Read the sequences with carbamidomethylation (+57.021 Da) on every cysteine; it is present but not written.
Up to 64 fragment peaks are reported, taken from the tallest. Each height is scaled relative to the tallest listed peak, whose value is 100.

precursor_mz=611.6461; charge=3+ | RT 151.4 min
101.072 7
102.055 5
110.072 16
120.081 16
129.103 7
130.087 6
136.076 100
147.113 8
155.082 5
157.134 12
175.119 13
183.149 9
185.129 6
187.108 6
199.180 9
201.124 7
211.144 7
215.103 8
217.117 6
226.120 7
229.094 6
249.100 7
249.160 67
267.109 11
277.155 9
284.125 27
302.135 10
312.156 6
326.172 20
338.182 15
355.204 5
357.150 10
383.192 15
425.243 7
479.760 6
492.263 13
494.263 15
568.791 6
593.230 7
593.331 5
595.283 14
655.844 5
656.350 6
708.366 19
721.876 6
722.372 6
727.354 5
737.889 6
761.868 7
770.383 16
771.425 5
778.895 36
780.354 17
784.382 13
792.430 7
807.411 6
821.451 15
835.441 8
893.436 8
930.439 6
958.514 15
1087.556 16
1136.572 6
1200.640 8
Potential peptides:
- YINNQLEHLIQEYR 0.99
Molecular formula: C82H125N23O25
Monoisotopic mass: 1831.9217 Da
Error: -2.8 ppm
Matched intensity: 56%
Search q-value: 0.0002
Source protein: Intraflagellar transport protein 57 homolog (IFT57, A0A8V0XN99)
Position in protein: 351-364
Taxon: Gallus gallus
Residues whose order the peaks leave open: N4-Q5, Q11-E12
Assigned peaks:
101.072 7 imm. Q
102.055 5 imm. E
110.072 16 imm. H
120.081 16 ?
129.103 7 ?
130.087 6 ?
136.076 100 imm. Y
147.113 8 ?
155.082 5 ?
157.134 12 ?
175.119 13 y1
183.149 9 ?
185.129 6 ?
187.108 6 ?
199.180 9 ?
201.124 7 ?
211.144 7 ?
215.103 8 ?
217.117 6 ?
226.120 7 ?
229.094 6 int(NN)
249.100 7 int(EH-H2O)
249.160 67 a2
267.109 11 int(EH)
277.155 9 b2
284.125 27 ?
302.135 10 ?
312.156 6 ?
326.172 20 ?
338.182 15 y2
355.204 5 ?
357.150 10 int(NNQ)
383.192 15 ?
425.243 7 ?
479.760 6 y7^2
492.263 13 ?
494.263 15 ?
568.791 6 ?
593.230 7 ?
593.331 5 ?
595.283 14 y4
655.844 5 y10-H2O^2
656.350 6 y10-H2O^2+i
708.366 19 y5
721.876 6 y11^2
722.372 6 y11^2+i
727.354 5 ?
737.889 6 ?
761.868 7 ?
770.383 16 y12-NH3^2
771.425 5 ?
778.895 36 y12^2
780.354 17 ?
784.382 13 ?
792.430 7 ?
807.411 6 ?
821.451 15 y6
835.441 8 y13^2
893.436 8 ?
930.439 6 ?
958.514 15 y7
1087.556 16 y8
1136.572 6 ?
1200.640 8 y9

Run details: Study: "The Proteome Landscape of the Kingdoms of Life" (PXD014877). Experimental condition: organism: Gallus gallus; fraction: high-pH fraction 7. For digestion, trypsin was used. Data were collected with HCD fragmentation on Q Exactive.